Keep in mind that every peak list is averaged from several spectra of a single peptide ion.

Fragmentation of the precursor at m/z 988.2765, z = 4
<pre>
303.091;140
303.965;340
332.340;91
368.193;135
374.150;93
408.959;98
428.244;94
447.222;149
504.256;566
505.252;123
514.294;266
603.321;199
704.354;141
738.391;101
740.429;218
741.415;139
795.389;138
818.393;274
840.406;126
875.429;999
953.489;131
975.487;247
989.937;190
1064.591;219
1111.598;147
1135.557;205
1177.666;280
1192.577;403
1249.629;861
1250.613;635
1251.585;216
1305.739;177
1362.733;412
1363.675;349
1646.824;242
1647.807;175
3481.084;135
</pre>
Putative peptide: GTIVNVRPVQIQGGDDSNVIGAIGGAVLGGFLGNTVGGGTGR
Probability correct: 0.90
Chemical formula: C169H281N53O56 | Theoretical neutral mass: 3949.0770 Da | Share of listed intensity explained: 71% | Bond coverage: 17 of 41 | Organism: Escherichia coli | Order taken from the database: G1-R7, P8-Q10, G14-V19, I20-I23, G25-L28, F31-L32, G38-R42
Annotation:
- 428.244: internal TIVN
- 447.222: y5
- 504.256: y6
- 505.252: y6 13C
- 603.321: y7
- 704.354: y8
- 740.429: b7
- 795.389: y18^2
- 818.393: y9
- 875.429: y10
- 975.487: b19^2
- 1064.591: b10
- 1135.557: y12
- 1177.666: b11
- 1192.577: y13
- 1249.629: y14
- 1250.613: y14 13C
- 1305.739: b12
- 1362.733: b13
- 1646.824: y19
- 1647.807: y19 13C

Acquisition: The biological material was derived from Escherichia coli. The experiment used HCD for fragmentation.